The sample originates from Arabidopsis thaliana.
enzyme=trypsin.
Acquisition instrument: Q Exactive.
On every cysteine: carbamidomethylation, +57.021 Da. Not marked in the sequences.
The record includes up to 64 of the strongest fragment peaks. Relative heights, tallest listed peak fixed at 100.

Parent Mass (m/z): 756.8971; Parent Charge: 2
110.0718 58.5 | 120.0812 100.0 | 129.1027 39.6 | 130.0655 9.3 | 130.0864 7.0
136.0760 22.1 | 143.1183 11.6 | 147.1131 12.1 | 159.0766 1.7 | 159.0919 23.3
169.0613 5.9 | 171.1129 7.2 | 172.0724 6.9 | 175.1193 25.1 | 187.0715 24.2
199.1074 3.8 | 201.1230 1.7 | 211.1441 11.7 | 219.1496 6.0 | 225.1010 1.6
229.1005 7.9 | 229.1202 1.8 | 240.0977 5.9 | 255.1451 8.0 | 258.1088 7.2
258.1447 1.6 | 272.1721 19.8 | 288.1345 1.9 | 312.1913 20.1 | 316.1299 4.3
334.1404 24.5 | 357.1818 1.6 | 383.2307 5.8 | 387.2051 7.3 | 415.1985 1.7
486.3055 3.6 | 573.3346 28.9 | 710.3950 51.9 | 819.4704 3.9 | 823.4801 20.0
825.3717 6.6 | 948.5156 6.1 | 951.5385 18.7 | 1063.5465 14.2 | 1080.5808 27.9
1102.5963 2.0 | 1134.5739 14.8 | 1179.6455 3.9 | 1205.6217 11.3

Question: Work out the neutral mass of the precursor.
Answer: Result 1511.780 Da; calc: (m/z − 1.00728) × 2.

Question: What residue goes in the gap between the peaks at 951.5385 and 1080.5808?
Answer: A gap of 129.0423 fits glutamate (E), residue mass 129.0426.

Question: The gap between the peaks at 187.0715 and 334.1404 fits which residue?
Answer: The observed gap, 147.0689, agrees with the residue mass of phenylalanine (F), 147.0684.

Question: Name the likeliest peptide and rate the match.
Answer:
1. EGFVEQIHSTLPR: 99%

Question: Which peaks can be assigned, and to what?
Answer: y1 +R = 175.12 | y2 +P = 272.17 | y4 +TL = 486.31 | y5 +S = 573.33 | y6 +H = 710.40 | y7 +I = 823.48 | y8 +Q = 951.54 | y9 +E = 1080.58 | y10 +V = 1179.65 | b2 +EG = 187.07 | b3 +F = 334.14 | y2-17 = 255.15 | y9-17 = 1063.55 | b2-18 = 169.06 | b3-18 = 316.13 | b4-18 = 415.20 | a2 = 159.08 | int(VE-28) = 201.12 | int(LP) = 211.14 | int(VE) = 229.12 | int(EQ-18) = 240.10 | int(EQ) = 258.11 | int(TLP) = 312.19 | imm(H) = 110.07 | imm(F) = 120.08